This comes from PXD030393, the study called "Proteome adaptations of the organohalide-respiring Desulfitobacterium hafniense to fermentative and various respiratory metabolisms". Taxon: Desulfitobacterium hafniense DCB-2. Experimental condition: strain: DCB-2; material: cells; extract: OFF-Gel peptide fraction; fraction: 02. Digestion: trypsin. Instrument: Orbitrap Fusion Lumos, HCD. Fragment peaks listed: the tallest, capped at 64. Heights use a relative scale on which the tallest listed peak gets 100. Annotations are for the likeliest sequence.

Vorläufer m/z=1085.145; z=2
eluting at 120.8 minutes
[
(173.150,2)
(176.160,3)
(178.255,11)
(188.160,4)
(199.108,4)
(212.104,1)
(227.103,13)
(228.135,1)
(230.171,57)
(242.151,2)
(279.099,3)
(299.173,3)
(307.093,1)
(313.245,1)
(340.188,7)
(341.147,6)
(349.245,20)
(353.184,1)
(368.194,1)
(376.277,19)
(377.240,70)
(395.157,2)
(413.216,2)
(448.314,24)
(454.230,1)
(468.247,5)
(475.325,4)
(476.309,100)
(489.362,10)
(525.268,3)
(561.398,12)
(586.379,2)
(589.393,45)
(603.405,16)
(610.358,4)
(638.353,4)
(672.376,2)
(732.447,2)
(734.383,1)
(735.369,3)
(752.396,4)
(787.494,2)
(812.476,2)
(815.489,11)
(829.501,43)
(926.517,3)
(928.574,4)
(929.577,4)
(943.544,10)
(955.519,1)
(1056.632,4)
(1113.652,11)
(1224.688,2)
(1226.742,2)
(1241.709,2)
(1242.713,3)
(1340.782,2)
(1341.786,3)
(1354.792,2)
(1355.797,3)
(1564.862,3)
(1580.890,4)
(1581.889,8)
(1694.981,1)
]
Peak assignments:
- y1 +K(+229.16), 376.277
- y2 +L, 489.362
- y3 +N, 603.405
- y4 +E, 732.447
- y5 +P, 829.501
- y6 +N, 943.544
- y9 +QGL, 1241.709
- y10 +L, 1354.792
- y12 +PE, 1580.890
- b1 +(+229.16)-F, 377.240
- b2 +V, 476.309
- b3 +I, 589.393
- b5 +PE, 815.489
- b6 +L, 928.574
- b7 +Q, 1056.632
- b8 +G, 1113.652
- b9 +L, 1226.742
- b10 +N, 1340.782
- y3-NH3, 586.379
- y5-NH3, 812.476
- y6-NH3, 926.517
- y9-NH3, 1224.688
- a1, 349.245
- a2, 448.314
- a3, 561.398
- a5, 787.494
- internal PE-CO, 199.108
- internal NP, 212.104
- internal PE, 227.103
- internal LN, 228.135
- internal LQ, 242.151
- internal LQG, 299.173
- internal IPE, 340.188
- internal NPE, 341.147
- internal QGLN, 413.216
- internal LNPE, 454.230
- internal PELQ, 468.247
- internal PELQG, 525.268
- internal PELQGL, 638.353
- tag ion, 230.171
- b6 iso1, 929.577
Proposed peptide: (+229.16)-FVIPELQGLNPENLK(+229.16) (99%)
Modifications: a TMT 6/10/11-plex tag on the N-terminus and a TMT 6/10/11-plex tag on K15
Cleavages seen: 13 of 14
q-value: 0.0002
Protein: Putative aminopeptidase (Dhaf_2391, B8FTI6)
Position in protein: 356-370
Protein's organism: Desulfitobacterium hafniense
Measured neutral mass: 2168.275 Da